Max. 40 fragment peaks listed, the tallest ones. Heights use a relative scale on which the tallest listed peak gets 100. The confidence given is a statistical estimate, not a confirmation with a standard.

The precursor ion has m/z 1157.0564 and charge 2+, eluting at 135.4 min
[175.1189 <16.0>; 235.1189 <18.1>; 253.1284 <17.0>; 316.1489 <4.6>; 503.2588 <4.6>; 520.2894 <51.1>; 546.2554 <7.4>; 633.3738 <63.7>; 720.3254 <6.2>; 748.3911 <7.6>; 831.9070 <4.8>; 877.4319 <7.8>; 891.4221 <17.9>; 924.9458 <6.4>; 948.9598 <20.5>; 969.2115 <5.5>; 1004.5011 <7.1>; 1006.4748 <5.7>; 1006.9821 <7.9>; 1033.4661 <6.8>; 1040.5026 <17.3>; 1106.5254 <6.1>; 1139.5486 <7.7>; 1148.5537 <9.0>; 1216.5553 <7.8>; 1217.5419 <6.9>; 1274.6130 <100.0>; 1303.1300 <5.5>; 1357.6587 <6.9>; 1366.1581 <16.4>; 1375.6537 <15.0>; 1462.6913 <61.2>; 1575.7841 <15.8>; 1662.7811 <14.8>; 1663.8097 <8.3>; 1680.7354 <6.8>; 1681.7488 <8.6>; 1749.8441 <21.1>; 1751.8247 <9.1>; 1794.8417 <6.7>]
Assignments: {"175.1189": "y1", "520.2894": "y4", "633.3738": "y5", "748.3911": "y6", "877.4319": "y7", "1040.5026": "y8", "1274.6130": "y10", "1375.6537": "y11", "1462.6913": "y12", "1575.7841": "y13", "1662.7811": "y14", "831.9070": "y14^2", "1749.8441": "y15", "948.9598": "y16^2", "1006.4748": "y17^2", "1106.5254": "y19^2", "1680.7354": "b15", "503.2588": "y4-NH3", "1357.6587": "y11-H2O", "546.2554": "b5-H2O", "720.3254": "b7-H2O", "1148.5537": "precursor-NH3^2", "235.1189": "int(PH)", "316.1489": "int(TVD)", "1006.9821": "y17^2+i", "1681.7488": "b15+i"}
Candidate sequences: {"TTVDFSSISTPHYEDIPFTR": "very strong"}
Modifications: none; Molecular formula: C104H153N25O35; Calculated monoisotopic mass: 2312.0961 Da; Explained intensity: 80%; Bonds covered: 15 of 19; Protein: Peroxisome proliferator-activated receptor gamma (PPARG, P37231); Residues: 66-85; Neutral mass: 2312.098 Da; Stretches of unproven order: T2-V3, P11-H12, P17-T19

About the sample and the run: The sample comes from Homo sapiens. Sample details: strain: LoVo. Fragmented by HCD.